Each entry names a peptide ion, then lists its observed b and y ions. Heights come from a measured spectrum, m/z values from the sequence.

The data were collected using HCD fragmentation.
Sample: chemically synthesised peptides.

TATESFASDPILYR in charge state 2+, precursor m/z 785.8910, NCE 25
173.092 = 20 <b2>
175.119 = 8 <y1>
274.140 = 13 <b3>
338.182 = 17 <y2>
403.182 = 11 <b4>
451.266 = 13 <y3>
490.214 = 9 <b5>
637.283 = 7 <b6>
661.403 = 72 <y5>
699.849 = 15 <y12²⁺>
708.320 = 9 <b7>
776.430 = 29 <y6>
863.462 = 75 <y7>
910.379 = 8 <b9>
934.499 = 100 <y8>
1081.568 = 51 <y9>
1168.600 = 76 <y10>
1297.642 = 23 <y11>
1398.690 = 9 <y12>

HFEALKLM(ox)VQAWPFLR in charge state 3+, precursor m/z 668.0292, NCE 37
175.119 = 58 <y1>
285.135 = 73 <b2>
288.203 = 6 <y2>
414.177 = 12 <b3>
485.214 = 35 <b4>
532.324 = 100 <y4>
598.298 = 46 <b5>
718.404 = 57 <y5>
789.441 = 85 <y6>
917.499 = 77 <y7>
1016.568 = 65 <y8>
1163.603 = 12 <y9>
1276.687 = 7 <y10>

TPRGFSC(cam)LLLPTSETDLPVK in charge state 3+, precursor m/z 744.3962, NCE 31
147.113 = 6 <y1>
199.108 = 7 <b2>
246.181 = 1 <y2>
343.234 = 20 <y3>
355.209 = 2 <b3>
401.221 = 1 <y7²⁺>
403.684 = 9 <b7²⁺>
456.318 = 17 <y4>
460.226 = 28 <b8²⁺>
516.768 = 22 <b9²⁺>
543.787 = 52 <y10²⁺>
571.345 = 4 <y5>
573.310 = 5 <b10²⁺>
600.330 = 9 <y11²⁺>
646.331 = 3 <b6>
672.393 = 7 <y6>
801.435 = 5 <y7>
806.361 = 17 <b7>
888.467 = 19 <y8>
919.445 = 46 <b8>
989.515 = 13 <y9>
1032.530 = 49 <b9>
1086.568 = 100 <y10>
1145.614 = 34 <b10>
1199.652 = 10 <y11>
1312.736 = 2 <y12>